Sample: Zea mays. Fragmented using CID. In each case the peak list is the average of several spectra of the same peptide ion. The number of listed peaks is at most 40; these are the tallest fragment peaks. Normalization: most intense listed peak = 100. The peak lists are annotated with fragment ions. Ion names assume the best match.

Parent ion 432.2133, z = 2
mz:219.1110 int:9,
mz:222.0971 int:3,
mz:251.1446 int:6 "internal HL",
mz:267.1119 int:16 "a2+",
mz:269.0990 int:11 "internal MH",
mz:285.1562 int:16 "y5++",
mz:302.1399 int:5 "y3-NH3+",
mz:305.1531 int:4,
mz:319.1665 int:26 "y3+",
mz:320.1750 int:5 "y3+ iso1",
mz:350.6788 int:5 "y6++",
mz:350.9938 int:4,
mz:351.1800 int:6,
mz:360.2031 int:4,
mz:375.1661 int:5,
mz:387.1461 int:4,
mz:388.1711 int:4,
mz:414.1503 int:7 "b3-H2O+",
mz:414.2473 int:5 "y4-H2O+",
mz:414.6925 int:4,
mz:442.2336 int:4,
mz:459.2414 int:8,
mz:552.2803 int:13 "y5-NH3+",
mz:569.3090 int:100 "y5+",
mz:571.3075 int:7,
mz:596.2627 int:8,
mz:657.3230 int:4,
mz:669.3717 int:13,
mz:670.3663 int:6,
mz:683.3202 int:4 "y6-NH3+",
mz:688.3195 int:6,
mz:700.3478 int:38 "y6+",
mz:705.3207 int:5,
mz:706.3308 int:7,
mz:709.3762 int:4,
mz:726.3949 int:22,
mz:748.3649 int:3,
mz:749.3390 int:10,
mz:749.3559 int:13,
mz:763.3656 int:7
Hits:
1. YMHLSGR	fairly confident, 95%
PTMs: none | Molecular formula: C37H58N12O10S | Calculated monoisotopic mass: 862.4120 Da | Share of listed intensity explained: 59% | Bonds covered: 3 of 6 | Residues the ladder does not order: H3-L4, S5-R7